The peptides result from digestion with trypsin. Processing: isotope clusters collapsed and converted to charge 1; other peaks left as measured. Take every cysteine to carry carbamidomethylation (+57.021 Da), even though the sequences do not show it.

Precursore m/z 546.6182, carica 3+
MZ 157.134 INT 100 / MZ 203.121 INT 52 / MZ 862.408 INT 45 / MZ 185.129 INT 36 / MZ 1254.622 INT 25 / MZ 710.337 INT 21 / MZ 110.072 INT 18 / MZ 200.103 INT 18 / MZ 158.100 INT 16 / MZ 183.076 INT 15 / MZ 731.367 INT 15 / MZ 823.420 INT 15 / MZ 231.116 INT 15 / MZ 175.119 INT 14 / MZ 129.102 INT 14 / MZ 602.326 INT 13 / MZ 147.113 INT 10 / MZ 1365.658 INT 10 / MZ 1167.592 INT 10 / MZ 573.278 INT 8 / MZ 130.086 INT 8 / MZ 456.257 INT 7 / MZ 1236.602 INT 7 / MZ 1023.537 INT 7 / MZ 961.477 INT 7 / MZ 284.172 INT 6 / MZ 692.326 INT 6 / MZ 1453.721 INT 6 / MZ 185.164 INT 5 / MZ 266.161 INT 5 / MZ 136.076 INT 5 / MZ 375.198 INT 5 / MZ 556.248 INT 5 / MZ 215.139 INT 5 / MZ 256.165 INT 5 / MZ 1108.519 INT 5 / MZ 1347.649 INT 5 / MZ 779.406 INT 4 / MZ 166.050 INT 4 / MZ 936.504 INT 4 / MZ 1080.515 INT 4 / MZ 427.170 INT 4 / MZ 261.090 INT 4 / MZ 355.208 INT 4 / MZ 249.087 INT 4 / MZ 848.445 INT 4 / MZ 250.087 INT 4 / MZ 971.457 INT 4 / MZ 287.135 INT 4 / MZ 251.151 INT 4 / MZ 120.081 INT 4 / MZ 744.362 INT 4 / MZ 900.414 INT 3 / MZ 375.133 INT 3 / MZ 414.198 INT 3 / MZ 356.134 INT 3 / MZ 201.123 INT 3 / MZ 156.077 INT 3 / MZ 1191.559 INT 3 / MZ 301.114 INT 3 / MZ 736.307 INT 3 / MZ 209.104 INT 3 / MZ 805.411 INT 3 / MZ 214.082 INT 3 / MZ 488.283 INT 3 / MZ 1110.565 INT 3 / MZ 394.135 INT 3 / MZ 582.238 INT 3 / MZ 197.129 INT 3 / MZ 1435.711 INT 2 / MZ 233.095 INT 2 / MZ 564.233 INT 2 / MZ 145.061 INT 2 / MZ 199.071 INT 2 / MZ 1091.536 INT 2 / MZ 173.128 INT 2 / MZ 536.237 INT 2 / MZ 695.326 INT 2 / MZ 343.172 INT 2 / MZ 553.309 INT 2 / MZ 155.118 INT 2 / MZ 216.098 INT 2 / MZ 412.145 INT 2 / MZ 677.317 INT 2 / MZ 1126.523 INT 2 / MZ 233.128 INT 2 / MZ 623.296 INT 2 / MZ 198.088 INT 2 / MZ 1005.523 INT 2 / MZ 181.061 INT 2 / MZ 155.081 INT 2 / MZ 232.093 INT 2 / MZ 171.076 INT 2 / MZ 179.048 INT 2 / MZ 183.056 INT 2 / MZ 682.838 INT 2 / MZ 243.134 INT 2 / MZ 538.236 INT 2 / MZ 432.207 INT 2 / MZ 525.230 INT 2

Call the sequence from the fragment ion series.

Precursor m/z 546.6182 at 3+ works out to 1636.833 Da neutral mass.

The y series is read from the C-terminus and starts from water plus a proton (19.018):
y1 147.113: +128.095 = K
y2 284.172: +137.059 = H
y3 355.208: +71.036 = A
y? 573.278: +218.070 = tentatively A + M(+15.99), or M + S, order unknown
y? 710.337: +137.059 = H
y? 823.420: +113.083 = L/I
y? 936.504: +113.084 = L/I
y? 1023.537: +87.033 = S
y? 1110.565: +87.028 = S
y? 1167.592: +57.027 = G
y? 1254.622: +87.030 = S
y? 1453.721: +199.099 = tentatively A + Q, order unknown
The gap from the last y ion to the whole peptide (MH+) is 184.12, which corresponds to tentatively A + L/I, order unknown

We read the b series from the N-terminus, starting from a proton (1.007):
b2 185.129: +184.122 = tentatively A + L/I, order unknown
b3 256.165: +71.036 = A

Given the precursor mass, the b ion at 256.165 and the y ion at 1254.622 break bonds that are 128.06 apart: Q

So far the sequence reads <gap 184.122>AQSGSSLLH<gap 218.070>AHK, with masses in place of the unread parts. Mass does not tell L from I, so L stands for either.

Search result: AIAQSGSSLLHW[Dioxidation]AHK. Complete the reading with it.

184.122 Da is AI, whose residues add up to 184.121.
218.070 Da is W[Dioxidation], whose residues add up to 218.069.
The peptide's calculated mass is 1636.832 Da.

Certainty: 90%
Peak identities: imm H (110.072); y1-H2O (129.102); y1-NH3 (130.086); internal-SG (145.061); y1 (147.113); a2 (157.134); internal-SL-CO (173.128); b2 (185.129); internal-QS-H2O (198.088); internal-AQ (200.103); internal-SL (201.123); internal-AH (209.104); internal-SGS-H2O (214.082); internal-QS (216.098); internal-SGS (232.093); internal-LH (251.151); b3 (256.165); y2-H2O (266.161); y2 (284.172); internal-AQS (287.135); y3 (355.208); internal-HW[Dioxidation] (356.134); internal-HW[Dioxidation]A (427.170); y4-NH3 (556.248); internal-HW[Dioxidation]AH (564.233); y4 (573.278); y12-H2O++ (682.838); y5 (710.337); y6 (823.420); y7 (936.504); y8-H2O (1005.523); y8 (1023.537); y9 (1110.565); y10 (1167.592); y11-H2O (1236.602); y11 (1254.622); y12-NH3 (1365.658); y13-H2O (1435.711); y13 (1453.721)